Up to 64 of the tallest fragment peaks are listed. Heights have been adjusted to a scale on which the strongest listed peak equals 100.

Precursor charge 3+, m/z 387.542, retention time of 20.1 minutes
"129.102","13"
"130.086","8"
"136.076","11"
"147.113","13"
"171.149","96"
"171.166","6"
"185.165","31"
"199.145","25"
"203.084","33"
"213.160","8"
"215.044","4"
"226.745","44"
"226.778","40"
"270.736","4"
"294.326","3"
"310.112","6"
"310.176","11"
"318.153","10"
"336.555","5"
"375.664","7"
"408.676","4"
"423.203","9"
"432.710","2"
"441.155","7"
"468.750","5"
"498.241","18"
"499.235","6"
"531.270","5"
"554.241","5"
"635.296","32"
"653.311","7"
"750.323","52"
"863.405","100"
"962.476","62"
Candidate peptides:
1. VVVLDHGMYK [0.99]
Mods: none
Explained intensity: 76%
Backbone bonds with an ion: 8 of 9
Observed mass: 1159.604 Da
Peptide ends: one end was not made by the enzyme
Stretches of unproven order: G7-M8
Labelled peaks: y1-H2O (129.102) | y1-NH3 (130.086) | imm Y (136.076) | y1 (147.113) | a2 (171.149) | int(VL-CO) (185.165) | b2 (199.145) | int(VL) (213.160) | int(DHG) (310.112) | y2 (310.176) | y5^2 (318.153) | y6^2 (375.664) | y7-H2O^2 (423.203) | int(DHGM) (441.155) | y4 (498.241) | y9^2 (531.270) | y5 (635.296) | y6 (750.323) | y7 (863.405) | y8 (962.476)

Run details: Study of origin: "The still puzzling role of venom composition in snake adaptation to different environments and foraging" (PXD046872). Venoms from five sympatric pit viper species (Bothrocophias hyoprora, Bothrops taeniatus, Bothrops bilineatus smaragdinus, Bothrops brazili, Bothrops atrox) collected in the wild in the Amazon rainforest were compared. The aim was to see whether venom composition relates to arboreal versus terrestrial habitat or to species dispersal. Venom gland transcriptomes served as the database for shotgun proteomics of venoms pooled per species, each injected three times. Recorded for this sample: material: venom (pooled per species); extract: in-solution tryptic digest (FASP); setting: wild-caught, Amazon rainforest. Protease: trypsin. Instrument: Orbitrap Exploris 480.